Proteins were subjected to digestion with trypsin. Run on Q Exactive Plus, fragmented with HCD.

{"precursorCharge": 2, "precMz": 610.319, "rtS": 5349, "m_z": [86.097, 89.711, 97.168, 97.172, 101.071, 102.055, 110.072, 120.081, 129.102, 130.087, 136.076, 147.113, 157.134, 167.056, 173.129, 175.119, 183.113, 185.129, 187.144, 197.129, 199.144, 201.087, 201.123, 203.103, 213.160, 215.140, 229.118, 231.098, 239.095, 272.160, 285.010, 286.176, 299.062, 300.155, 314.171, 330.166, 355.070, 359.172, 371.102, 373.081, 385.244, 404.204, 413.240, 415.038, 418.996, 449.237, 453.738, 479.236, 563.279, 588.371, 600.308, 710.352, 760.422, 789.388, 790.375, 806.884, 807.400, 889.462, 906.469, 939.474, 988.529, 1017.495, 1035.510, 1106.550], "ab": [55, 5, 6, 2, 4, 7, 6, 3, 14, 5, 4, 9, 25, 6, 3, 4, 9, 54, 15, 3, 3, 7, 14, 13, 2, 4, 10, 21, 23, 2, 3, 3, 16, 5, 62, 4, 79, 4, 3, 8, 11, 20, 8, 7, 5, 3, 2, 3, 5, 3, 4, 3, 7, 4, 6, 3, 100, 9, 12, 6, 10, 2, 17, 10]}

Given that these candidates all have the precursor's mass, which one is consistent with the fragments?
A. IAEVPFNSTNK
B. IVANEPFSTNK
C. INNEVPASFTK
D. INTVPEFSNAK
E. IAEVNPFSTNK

Option A.

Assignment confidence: 99%
Peak assignments: 86.097 -> imm L/I, 102.055 -> imm E, 120.081 -> imm F, 129.102 -> y1-H2O, 130.087 -> y1-NH3, 147.113 -> y1, 157.134 -> a2, 185.129 -> b2, 197.129 -> internal VP, 201.087 -> internal AE, 201.123 -> internal EV-CO, 229.118 -> internal EV, 286.176 -> a3, 300.155 -> internal AEV, 314.171 -> b3, 359.172 -> internal PFN, 385.244 -> a4, 404.204 -> y7^2, 413.240 -> b4, 449.237 -> y4, 453.738 -> y8^2, 563.279 -> y5, 710.352 -> y6, 789.388 -> y7-H2O, 790.375 -> y7-NH3, 807.400 -> y7, 906.469 -> y8, 1017.495 -> y9-H2O, 1035.510 -> y9, 1106.550 -> y10